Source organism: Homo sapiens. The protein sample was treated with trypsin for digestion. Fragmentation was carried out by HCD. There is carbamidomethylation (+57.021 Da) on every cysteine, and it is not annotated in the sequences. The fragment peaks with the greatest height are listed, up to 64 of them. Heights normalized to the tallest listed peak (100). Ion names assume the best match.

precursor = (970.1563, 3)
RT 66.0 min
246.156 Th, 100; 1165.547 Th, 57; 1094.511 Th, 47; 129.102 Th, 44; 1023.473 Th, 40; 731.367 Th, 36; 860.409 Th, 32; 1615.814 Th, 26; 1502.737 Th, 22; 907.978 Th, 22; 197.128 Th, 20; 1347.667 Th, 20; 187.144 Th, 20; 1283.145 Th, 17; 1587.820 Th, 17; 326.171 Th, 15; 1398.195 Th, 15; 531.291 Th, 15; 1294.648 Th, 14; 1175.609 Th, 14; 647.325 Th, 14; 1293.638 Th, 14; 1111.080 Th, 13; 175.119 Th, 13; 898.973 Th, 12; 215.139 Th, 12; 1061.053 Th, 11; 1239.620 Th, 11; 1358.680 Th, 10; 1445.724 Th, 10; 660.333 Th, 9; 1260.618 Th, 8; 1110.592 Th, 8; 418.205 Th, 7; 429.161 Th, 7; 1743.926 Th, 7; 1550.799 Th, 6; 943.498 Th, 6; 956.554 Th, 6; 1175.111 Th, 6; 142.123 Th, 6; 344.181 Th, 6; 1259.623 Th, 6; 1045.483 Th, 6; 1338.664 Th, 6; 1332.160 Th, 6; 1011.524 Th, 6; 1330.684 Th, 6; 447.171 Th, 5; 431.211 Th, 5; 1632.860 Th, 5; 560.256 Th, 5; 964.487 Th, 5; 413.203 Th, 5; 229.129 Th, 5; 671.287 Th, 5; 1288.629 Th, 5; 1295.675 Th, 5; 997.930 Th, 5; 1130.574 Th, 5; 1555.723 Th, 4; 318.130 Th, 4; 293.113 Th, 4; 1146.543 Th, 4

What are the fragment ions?
175.119 y1; 246.156 y2; 418.205 y4; 531.291 y5; 660.333 y6; 731.367 y7; 860.409 y8; 1023.473 y9; 1094.511 y10; 1165.547 y11; 1293.638 y12; 647.325 y12(2+); 1550.799 y15; 1011.524 y19(2+); 1061.053 y20(2+); 1110.592 y21(2+); 1175.111 y22(2+); 1239.620 y23(2+); 1283.145 y24(2+); 1347.667 y25(2+); 1398.195 y26(2+); 215.139 b2; 344.181 b3; 431.211 b4; 560.256 b5; 1130.574 b10; 1259.623 b11; 1358.680 b12; 1445.724 b13; 1502.737 b14; 1615.814 b15; 1743.926 b16; 907.978 b17(2+); 943.498 b18(2+); 1332.160 b25(2+); 229.129 y2-17; 1338.664 y25-18(2+); 197.128 b2-18; 326.171 b3-18; 413.203 b4-18; 671.287 b6-18; 898.973 b17-18(2+); 187.144 a2; 1330.684 a12; 1587.820 a15; 964.487 parent-17(3+); 293.113 int YE; 318.130 int TES; 447.171 int TESE; 1175.609 y22(2+) M+1; 1260.618 b11 M+1; 1294.648 y12 M+1

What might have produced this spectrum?
ITESEEVVSREVSGIKAAYEAELGDAR [confident]